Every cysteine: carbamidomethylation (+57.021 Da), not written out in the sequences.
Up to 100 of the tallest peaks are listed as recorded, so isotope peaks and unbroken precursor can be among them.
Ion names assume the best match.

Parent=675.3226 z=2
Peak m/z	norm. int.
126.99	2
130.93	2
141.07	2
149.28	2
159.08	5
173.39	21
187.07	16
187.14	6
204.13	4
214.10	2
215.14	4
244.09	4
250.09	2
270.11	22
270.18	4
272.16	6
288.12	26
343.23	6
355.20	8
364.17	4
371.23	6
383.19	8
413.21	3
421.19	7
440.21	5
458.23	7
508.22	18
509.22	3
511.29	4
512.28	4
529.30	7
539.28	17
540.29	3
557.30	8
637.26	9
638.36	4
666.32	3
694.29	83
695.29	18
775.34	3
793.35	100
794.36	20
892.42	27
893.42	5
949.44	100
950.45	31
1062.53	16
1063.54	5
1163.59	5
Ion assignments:
m/z 204.13: y2
m/z 364.17: y3
m/z 421.19: y4
m/z 508.22: y5
m/z 637.26: y6
m/z 694.29: y7
m/z 793.35: y8
m/z 892.42: y9
m/z 949.44: y10
m/z 1062.53: y11
m/z 187.07: b2
m/z 288.12: b3
m/z 458.23: b5
m/z 557.30: b6
m/z 775.34: y8-H2O
m/z 270.11: b3-H2O
m/z 383.19: b4-H2O
m/z 440.21: b5-H2O
m/z 539.28: b6-H2O
m/z 638.36: b7-H2O
m/z 159.08: a2
m/z 529.30: a6
m/z 666.32: precursor-H2O++
m/z 187.14: int(TL-CO)
m/z 215.14: int(TL)
m/z 270.18: int(LGV)
m/z 272.16: int(TLG)
m/z 371.23: int(TLGV)
m/z 509.22: y5 13C
m/z 540.29: b6-H2O 13C
m/z 695.29: y7 13C
m/z 794.36: y8 13C
m/z 893.42: y9 13C
m/z 950.45: y10 13C
m/z 1063.54: y11 13C
Interpretation: GETLGVVGESGCGK (prob. 0.99)
Elemental formula: C54H92N16O22S; Calculated mass: 1348.6293 Da; Cleavages seen: 11 of 13; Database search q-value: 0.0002; Protein match: Glutathione import ATP-binding protein GsiA (gsiA1, A0A0D8FYT6); Species: Ferrimicrobium acidiphilum; Measured neutral mass: 1348.631 Da

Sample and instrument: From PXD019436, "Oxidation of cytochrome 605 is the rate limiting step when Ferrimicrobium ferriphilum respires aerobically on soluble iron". The sample analysed here came from Ferrimicrobium acidiphilum DSM 19497. The sample: run type: fraction series; strain: DSM 19497; material: cells; fraction: basic reverse phase fraction 03. Digestion was done with trypsin. Note that the data were acquired on Orbitrap Fusion with HCD fragmentation.